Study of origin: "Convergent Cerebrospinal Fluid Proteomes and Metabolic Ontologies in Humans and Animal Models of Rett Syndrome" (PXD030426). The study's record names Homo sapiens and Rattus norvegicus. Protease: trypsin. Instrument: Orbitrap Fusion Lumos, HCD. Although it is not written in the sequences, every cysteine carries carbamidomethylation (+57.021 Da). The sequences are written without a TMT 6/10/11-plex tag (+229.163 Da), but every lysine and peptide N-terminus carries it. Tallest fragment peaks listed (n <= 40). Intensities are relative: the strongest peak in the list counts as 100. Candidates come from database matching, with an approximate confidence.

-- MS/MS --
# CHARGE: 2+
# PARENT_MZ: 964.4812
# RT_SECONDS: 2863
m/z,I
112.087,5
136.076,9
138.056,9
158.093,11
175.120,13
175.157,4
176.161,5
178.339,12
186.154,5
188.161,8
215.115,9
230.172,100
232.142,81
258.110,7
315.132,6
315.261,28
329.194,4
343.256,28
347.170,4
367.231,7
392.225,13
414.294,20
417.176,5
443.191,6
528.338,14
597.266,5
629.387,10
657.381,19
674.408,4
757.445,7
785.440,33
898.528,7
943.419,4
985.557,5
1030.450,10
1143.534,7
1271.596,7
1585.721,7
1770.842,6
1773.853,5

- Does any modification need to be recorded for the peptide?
  Modifications to report: none.

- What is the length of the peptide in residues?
  16 residues.

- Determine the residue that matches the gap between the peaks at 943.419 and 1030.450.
  Gap 87.031: serine (S), residue mass 87.032.

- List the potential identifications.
  IANEQISASSTYSDGR [near certain]

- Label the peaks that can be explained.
  immonium R-NH3 at 112.087 | immonium Y at 136.076 | y1-NH3 at 158.093 | y1 at 175.120 | y2-NH3 at 215.115 | whole tag at 230.172 | y2 at 232.142 | int. EQ at 258.110 | int. ANE at 315.132 | a1 at 315.261 | b1 at 343.256 | y3 at 347.170 | b2 at 414.294 | y4-NH3 at 417.176 | int. ANEQ at 443.191 | b3 at 528.338 | y5 at 597.266 | a4 at 629.387 | b4 at 657.381 | a5 at 757.445 | b5 at 785.440 | b6 at 898.528 | y9 at 943.419 | b7 at 985.557 | y10 at 1030.450 | y11 at 1143.534 | y12 at 1271.596 | y15 at 1585.721